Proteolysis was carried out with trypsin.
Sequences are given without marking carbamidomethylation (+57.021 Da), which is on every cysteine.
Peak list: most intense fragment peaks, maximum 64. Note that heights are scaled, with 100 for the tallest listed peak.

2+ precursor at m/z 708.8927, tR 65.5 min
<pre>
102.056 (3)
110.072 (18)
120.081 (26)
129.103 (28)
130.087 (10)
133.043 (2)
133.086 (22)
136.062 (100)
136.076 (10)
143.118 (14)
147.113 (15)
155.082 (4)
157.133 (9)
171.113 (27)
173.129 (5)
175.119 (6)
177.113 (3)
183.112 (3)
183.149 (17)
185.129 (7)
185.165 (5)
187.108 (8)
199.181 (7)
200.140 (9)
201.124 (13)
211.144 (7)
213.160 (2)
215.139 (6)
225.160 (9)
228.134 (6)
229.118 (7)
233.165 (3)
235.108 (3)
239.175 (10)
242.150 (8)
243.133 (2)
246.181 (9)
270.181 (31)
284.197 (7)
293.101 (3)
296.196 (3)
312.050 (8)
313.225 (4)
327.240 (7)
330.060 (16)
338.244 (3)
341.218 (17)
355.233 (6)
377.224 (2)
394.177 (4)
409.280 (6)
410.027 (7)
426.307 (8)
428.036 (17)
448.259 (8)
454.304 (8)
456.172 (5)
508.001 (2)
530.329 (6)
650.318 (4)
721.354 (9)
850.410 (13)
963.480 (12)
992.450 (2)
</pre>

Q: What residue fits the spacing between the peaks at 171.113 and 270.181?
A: Difference 99.068, in line with valine (V) (residue mass 99.068).

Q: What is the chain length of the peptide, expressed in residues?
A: 14 amino acid residues.

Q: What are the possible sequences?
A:
  GLVALIEASDAMVK (prob. 99%)

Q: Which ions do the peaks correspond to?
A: 102.056 -> E immonium | 129.103 -> y1-H2O | 130.087 -> y1-NH3 | 143.118 -> a2 | 147.113 -> y1 | 171.113 -> b2 | 246.181 -> y2 | 270.181 -> b3 | 284.197 -> internal-LVA | 313.225 -> a4 | 341.218 -> b4 | 377.224 -> y3 | 426.307 -> a5 | 448.259 -> y4 | 454.304 -> b5 | 650.318 -> y6 | 721.354 -> y7 | 963.480 -> y9

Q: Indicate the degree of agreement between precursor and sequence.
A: Computed m/z 708.8920, giving +1.0 ppm error.

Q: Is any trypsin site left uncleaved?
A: No.